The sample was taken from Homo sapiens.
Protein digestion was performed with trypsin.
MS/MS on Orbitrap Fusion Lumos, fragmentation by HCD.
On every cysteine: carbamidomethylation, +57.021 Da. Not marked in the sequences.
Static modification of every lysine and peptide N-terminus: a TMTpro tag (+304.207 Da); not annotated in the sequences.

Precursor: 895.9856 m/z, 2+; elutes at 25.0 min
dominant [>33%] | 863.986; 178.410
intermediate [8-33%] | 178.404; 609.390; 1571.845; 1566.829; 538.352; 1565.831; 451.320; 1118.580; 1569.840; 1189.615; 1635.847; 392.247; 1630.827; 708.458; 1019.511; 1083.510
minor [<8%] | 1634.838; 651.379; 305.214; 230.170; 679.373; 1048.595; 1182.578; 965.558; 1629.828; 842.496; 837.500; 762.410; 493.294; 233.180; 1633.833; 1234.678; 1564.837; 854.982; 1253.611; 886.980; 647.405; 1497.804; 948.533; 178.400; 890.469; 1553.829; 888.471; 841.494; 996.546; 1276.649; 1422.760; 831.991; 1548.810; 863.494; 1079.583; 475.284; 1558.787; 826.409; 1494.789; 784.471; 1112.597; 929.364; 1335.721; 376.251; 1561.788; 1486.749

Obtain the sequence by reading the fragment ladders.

The neutral mass of the precursor (m/z 895.9856, 2+) is 1789.957 Da.

y ladder, read from the C-terminal end, beginning with water plus a proton (19.018):
y1 451.320: +432.302 = K(+304.21)
y2 538.352: +87.032 = S
y3 609.390: +71.038 = A
y4 708.458: +99.068 = V
y5 837.500: +129.042 = E
y6 965.558: +128.058 = Q
y7 1112.597: +147.039 = M(+15.99)
Gap from the last y ion to MH+: 678.37 = an unassigned stretch

b ions, from the N-terminus, starting at a proton (1.007):
b1 392.247: +391.240 = S with the terminal +304.21
b2 493.294: +101.047 = T
b3 679.373: +186.079 = W
b4 826.409: +147.036 = M(+15.99)
b6 1083.510: +257.101 = possibly A + W, or C(+57.02) + P, or E + Q (order not shown)
b7 1182.578: +99.068 = V
b8 1253.611: +71.033 = A
Going from the last b ion to the whole peptide (MH+ minus water): 519.34 = possibly K(+304.21) + S (order not shown)

Result: STWM[Oxidation]QEVASK, 1789.953 Da (calculated).

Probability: 99%
Peak identities: y1 at 451.320, y2 at 538.352, y3 at 609.390, y4 at 708.458, y5 at 837.500, y6 at 965.558, y7 at 1112.597, b1 at 392.247, b2 at 493.294, b3 at 679.373, b4 at 826.409, b6 at 1083.510, b7 at 1182.578, b8 at 1253.611, y6-NH3 at 948.533, y7-CH4SO at 1048.595, y8-CH4SO at 1234.678, y9-CH4SO at 1335.721, b2-H2O at 475.284, b4-CH4SO at 762.410, b5-CH4SO at 890.469, b6-CH4SO at 1019.511, b7-CH4SO at 1118.580, b8-CH4SO at 1189.615, b9-CH4SO at 1276.649, a3 at 651.379, prec-CH4SO^2 at 863.986, prec-H2O^2 at 886.980, cleaved tag at 305.214